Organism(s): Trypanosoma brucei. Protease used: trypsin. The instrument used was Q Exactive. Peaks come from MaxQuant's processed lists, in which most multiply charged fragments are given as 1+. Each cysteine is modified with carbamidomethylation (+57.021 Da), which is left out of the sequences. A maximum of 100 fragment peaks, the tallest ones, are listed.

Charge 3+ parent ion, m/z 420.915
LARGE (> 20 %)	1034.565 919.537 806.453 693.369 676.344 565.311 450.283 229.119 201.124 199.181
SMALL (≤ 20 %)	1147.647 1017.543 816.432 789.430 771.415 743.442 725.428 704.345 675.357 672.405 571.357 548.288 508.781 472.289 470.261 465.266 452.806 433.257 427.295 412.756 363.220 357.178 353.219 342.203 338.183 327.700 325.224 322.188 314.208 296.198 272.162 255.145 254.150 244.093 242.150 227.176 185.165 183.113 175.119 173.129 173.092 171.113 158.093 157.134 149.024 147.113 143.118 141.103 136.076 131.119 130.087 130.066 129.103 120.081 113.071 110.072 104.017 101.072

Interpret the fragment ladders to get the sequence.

The neutral mass is 1259.723 Da for the 3+ precursor at m/z 420.915.

y ions in order from the C-terminus, measured from water plus a proton (19.018):
y1 175.119: +156.101 = R
y2 322.188: +147.069 = F
y3 450.283: +128.095 = K
y4 565.311: +115.028 = D
y5 693.369: +128.058 = Q
y6 806.453: +113.084 = L/I
y7 919.537: +113.084 = L/I
y8 1034.565: +115.028 = D
y9 1147.647: +113.082 = L/I
MH+ - last y ion: 113.08 = L/I

b ladder as read from the N-terminus, with a proton (1.007) as the base:
b2 227.176: +226.169 = tentatively L/I + L/I
b3 342.203: +115.027 = D

The matching sequence is LIDLIQDKFR, which has a calculated mass of 1259.724 Da. The ladders do not distinguish L from I.

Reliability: confident, 99%
Labelled peaks: 101.072 -> imm(Q) | 120.081 -> imm(F) | 158.093 -> y1-NH3 | 175.119 -> y1 | 199.181 -> a2 | 201.124 -> ID-CO internal | 227.176 -> b2 | 229.119 -> ID internal | 242.150 -> IQ internal | 244.093 -> QD internal | 314.208 -> a3 | 322.188 -> y2 | 338.183 -> y5-H2O²⁺ | 342.203 -> b3 | 357.178 -> IQD internal | 433.257 -> y3-NH3 | 450.283 -> y3 | 470.261 -> DLIQ internal | 508.781 -> y8-H2O²⁺ | 548.288 -> y4-NH3 | 565.311 -> y4 | 675.357 -> y5-H2O | 676.344 -> y5-NH3 | 693.369 -> y5 | 789.430 -> y6-NH3 | 806.453 -> y6 | 919.537 -> y7 | 1017.543 -> y8-NH3 | 1034.565 -> y8 | 1147.647 -> y9